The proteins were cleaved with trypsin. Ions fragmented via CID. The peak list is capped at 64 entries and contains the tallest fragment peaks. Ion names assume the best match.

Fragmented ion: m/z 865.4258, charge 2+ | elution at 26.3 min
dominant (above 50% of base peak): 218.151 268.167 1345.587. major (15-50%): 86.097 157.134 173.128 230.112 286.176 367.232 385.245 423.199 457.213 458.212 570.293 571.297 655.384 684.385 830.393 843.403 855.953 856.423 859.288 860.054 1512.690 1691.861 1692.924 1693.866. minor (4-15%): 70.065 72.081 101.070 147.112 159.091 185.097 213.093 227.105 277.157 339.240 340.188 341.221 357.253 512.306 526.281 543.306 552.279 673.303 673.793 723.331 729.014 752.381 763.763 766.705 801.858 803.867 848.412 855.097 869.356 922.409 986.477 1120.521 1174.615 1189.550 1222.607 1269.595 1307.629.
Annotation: no ion series assigned
Call: no peptide assigned